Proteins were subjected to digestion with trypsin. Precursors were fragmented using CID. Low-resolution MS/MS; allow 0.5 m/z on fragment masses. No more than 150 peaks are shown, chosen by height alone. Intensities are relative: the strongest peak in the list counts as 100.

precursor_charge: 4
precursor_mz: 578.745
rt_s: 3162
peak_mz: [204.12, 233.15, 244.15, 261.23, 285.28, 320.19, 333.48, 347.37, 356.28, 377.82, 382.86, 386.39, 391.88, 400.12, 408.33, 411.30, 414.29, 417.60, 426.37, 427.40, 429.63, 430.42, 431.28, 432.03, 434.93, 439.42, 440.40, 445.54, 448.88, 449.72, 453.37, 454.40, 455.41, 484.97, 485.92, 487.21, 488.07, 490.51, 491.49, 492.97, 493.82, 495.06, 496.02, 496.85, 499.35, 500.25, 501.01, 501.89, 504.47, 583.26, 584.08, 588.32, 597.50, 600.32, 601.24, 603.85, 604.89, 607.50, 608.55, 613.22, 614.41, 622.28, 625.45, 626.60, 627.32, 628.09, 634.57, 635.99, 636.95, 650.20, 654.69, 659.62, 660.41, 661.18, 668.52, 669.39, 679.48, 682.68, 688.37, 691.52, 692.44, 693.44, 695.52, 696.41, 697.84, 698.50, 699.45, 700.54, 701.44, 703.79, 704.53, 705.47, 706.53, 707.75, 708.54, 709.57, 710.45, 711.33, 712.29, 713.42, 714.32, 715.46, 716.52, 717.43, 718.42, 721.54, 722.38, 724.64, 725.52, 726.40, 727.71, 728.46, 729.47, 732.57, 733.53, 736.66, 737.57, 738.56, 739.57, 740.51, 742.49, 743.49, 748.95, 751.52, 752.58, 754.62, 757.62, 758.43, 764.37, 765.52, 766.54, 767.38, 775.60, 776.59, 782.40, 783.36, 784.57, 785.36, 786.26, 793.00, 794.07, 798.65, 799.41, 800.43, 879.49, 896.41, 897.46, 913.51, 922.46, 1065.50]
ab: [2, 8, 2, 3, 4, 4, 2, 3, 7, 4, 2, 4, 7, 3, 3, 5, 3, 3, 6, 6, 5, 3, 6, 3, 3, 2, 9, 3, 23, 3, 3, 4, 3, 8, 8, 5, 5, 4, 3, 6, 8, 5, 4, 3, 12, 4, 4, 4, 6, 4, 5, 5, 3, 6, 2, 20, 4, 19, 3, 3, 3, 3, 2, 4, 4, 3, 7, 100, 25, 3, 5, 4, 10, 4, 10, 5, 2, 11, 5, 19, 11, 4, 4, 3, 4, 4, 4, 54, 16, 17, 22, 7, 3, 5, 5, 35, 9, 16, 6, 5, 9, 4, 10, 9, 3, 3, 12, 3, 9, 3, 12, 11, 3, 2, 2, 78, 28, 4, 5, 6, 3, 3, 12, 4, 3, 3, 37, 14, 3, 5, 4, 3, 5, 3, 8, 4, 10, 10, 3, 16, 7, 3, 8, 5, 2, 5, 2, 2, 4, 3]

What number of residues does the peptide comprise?
19 residues long.

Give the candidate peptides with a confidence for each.
WFHEQANEGYQHASM(+15.99)M(+15.99)GEK (99%)

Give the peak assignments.
b4 = 600.32; b4 isotope = 601.24; y10 2+ = 607.50; y11 2+ = 635.99; y17 3+ = 660.41; y12-H2O 2+ = 691.52; y12 2+ = 700.54; y18 3+ = 709.57; b5-NH3 = 711.33; b5-NH3 isotope = 712.29; y6 = 714.32; y6 isotope = 715.46; y13 2+ = 757.62; y14 2+ = 793.00; b6 = 799.41; b6 isotope = 800.43; y8 = 922.46

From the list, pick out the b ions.
b4 and b6.

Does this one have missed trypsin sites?
None were missed.

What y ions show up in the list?
y6, y8, y10, y11, y12, y13, y14, y17 and y18.